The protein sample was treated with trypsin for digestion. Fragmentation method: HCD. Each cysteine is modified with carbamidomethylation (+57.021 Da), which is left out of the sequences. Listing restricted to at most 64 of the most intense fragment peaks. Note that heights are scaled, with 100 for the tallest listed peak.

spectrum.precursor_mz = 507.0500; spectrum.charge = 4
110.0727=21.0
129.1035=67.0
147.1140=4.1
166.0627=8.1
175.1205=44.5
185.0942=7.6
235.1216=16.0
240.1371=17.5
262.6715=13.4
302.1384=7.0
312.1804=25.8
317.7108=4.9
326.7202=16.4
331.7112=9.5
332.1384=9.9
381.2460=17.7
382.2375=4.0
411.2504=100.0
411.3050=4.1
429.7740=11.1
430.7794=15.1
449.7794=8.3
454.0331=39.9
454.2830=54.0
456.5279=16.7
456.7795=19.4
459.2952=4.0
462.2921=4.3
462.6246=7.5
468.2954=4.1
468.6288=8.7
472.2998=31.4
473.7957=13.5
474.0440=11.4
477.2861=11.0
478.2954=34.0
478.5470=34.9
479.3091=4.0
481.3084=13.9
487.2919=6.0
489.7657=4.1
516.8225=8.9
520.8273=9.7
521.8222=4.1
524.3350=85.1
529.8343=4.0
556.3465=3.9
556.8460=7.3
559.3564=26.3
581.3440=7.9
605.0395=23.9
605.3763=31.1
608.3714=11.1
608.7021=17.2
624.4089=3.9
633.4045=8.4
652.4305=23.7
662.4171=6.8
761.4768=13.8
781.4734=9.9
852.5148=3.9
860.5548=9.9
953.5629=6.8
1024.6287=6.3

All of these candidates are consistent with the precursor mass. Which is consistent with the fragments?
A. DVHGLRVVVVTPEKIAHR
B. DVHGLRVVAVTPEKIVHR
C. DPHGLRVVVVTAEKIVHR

Final answer: C, DPHGLRVVVVTAEKIVHR. Matches (b and y ions) = 2 for A, 8 for B and 14 for C.

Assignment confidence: 0.90
Interpreted peaks:
| m/z | ion |
|---|---|
| 411.2504 | y(3) |
| 524.3350 | y(4) |
| 454.2830 | y(16)⁴⁺+i |
| 175.1205 | y(1) |
| 454.0331 | y(16)⁴⁺ |
| 478.5470 | y(17)⁴⁺+i |
| 478.2954 | y(17)⁴⁺ |
| 605.3763 | y(16)³⁺+i |
| 559.3564 | y(15)³⁺ |
| 312.1804 | y(2) |
| 605.0395 | y(16)³⁺ |
| 652.4305 | y(5) |
| 110.0727 | H immonium |
| 326.7202 | y(5)²⁺ |
| 235.1216 | PH internal |
| 262.6715 | y(4)²⁺ |
| 477.2861 | y(8)²⁺ |
| 781.4734 | y(6) |
| 332.1384 | b(3)-H2O |
| 185.0942 | a(2) |
| 302.1384 | TAE internal |
| 953.5629 | y(8) |
| 487.2919 | b(9)²⁺ |
| 382.2375 | y(6)-H2O²⁺ |
| 852.5148 | y(7) |